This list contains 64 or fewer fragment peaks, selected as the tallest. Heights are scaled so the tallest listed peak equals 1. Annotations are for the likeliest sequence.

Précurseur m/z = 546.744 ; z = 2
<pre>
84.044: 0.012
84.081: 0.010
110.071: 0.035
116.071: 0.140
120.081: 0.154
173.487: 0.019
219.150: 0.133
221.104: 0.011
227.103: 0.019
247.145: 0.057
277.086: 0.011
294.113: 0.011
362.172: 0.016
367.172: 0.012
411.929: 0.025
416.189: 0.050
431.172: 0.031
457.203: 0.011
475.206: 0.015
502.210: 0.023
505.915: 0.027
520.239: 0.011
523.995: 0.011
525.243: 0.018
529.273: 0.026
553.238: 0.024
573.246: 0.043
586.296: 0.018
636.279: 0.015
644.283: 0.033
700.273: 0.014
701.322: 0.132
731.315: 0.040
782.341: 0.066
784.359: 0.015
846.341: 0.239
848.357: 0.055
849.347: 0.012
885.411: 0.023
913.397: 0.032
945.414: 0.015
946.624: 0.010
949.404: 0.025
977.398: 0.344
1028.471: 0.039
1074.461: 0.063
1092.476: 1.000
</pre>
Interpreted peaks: y_3 = 294.113, y_4 = 431.172, y_5 = 502.210, y_6 = 573.246, y_7 = 644.283, y_8 = 731.315, y_9 = 846.341, y_10 = 945.414, b_2 = 247.145, b_3 = 362.172, b_5 = 520.239, y_4-CH4SO = 367.172, y_9-CH4SO = 782.341, a_2 = 219.150, p = 1092.476, H immonium = 110.071, F immonium = 120.081
Peptide call: FVDSAAAHM[Oxidation]GA (confidence 0.99)
Formula: C46H69N13O16S | Matched intensity: 61% | Bond coverage: 8 of 10 | From protein: Zinc finger protein ZIC 2 (ZIC2, O95409) | Protein positions: 49-59 | Taxon: Homo sapiens | Order not fixed by the main ion series: M9-A11

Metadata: The biological source of the sample is Homo sapiens. Sample details: run type: fraction series; strain: SK-N-MC expressing HLA-A*02:01; material: cells; health: Ewing sarcoma; treatment: untreated; extract: HLA class I peptides (bb7.2 immunoprecipitation); fraction: 4. A protease was not used on the sample before the peptides were measured. The mass spectrometer used for acquisition was Orbitrap Fusion.